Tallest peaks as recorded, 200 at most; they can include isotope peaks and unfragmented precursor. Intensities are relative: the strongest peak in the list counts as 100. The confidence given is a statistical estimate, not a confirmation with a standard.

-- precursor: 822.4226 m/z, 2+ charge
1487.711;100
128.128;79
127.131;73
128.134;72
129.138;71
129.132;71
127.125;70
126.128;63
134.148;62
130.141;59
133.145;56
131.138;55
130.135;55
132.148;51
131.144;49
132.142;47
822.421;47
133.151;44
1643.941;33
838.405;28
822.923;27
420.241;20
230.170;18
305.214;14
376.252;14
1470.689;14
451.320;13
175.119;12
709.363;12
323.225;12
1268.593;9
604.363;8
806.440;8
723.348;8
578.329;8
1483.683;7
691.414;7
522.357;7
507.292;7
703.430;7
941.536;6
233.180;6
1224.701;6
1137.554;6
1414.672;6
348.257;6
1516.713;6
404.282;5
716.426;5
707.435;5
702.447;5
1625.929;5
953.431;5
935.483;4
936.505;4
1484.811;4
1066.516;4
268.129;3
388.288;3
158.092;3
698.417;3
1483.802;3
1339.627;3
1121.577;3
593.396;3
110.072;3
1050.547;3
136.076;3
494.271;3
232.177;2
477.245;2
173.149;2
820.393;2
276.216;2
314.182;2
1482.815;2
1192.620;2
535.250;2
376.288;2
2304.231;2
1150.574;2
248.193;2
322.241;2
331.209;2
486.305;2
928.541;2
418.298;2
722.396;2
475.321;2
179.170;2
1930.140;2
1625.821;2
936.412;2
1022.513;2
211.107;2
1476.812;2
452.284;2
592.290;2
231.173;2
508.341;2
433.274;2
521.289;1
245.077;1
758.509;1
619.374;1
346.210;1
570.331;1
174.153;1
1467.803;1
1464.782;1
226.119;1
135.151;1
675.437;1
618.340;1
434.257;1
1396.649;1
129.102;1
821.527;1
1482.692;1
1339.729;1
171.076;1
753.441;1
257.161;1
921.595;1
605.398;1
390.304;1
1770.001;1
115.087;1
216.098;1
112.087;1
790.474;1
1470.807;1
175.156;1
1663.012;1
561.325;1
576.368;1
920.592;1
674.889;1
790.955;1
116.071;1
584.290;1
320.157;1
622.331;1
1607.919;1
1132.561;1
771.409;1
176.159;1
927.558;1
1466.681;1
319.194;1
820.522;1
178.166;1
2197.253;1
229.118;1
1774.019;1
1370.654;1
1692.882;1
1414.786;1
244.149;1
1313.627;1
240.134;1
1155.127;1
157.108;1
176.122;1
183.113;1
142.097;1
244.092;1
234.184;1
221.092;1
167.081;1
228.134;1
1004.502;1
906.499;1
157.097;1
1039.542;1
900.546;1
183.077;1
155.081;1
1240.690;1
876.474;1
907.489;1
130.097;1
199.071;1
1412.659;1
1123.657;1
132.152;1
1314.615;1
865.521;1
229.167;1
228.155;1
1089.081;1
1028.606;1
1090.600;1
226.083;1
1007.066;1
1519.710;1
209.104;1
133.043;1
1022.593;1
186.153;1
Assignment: [+304.2071]-AMAIDESQYGVR, very strong
Calculated monoisotopic mass: 1642.8309 Da
Matched intensity: 73%
Backbone bonds with an ion: 11 of 11
Source protein: 17-beta-hydroxysteroid dehydrogenase 14 (LOC103058978, A0A9F2WI73)
Position in protein: 175-186
Taxon: Python bivittatus
Identified fragments: 128.128: tag reporter | 127.131: tag reporter | 128.134: tag reporter | 129.138: tag reporter | 129.132: tag reporter | 127.125: tag reporter | 126.128: tag reporter | 134.148: tag reporter | 130.141: tag reporter | 133.145: tag reporter | 131.138: tag reporter | 130.135: tag reporter | 132.148: tag reporter | 131.144: tag reporter | 132.142: tag reporter | 822.421: p^2 | 133.151: tag reporter | 838.405: y7 | 822.923: p^2 iso1 | 305.214: whole tag | 376.252: b1 | 175.119: y1 | 709.363: y6 | 1268.593: y11 | 806.440: b5 | 578.329: b3 | 691.414: b4 | 507.292: b2 | 1137.554: y10 | 348.257: a1 | 953.431: y8 | 935.483: b6 | 1066.516: y9 | 158.092: y1-17 | 136.076: imm(Y) | 494.271: y4 | 477.245: y4-17 | 820.393: y7-18 | 314.182: y3-17 | 1150.574: b8 | 331.209: y3 | 936.412: y8-17 | 1022.513: b7 | 135.151: tag reporter | 257.161: y2-17 | 112.087: imm(R-17) | 622.331: y5 | 1132.561: b8-18 | 1370.654: b10 | 1313.627: b9 | 157.108: y1-18 | 176.122: y1 iso1 | 1004.502: b7-18 | 907.489: a6 | 132.152: tag reporter

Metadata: Biological source: Python bivittatus. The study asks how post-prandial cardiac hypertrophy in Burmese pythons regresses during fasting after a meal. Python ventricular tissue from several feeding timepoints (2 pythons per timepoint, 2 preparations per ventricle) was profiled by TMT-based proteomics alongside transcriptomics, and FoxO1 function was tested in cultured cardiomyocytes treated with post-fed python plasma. Sample details: material: heart ventricle tissue; mixed: pooled feeding timepoints (TMT multiplex). Proteins were proteolysed with trypsin. Acquisition was done on Q Exactive HF-X. These are deconvoluted peaks, so an ion of higher charge, the precursor included, can appear at its 1+ m/z.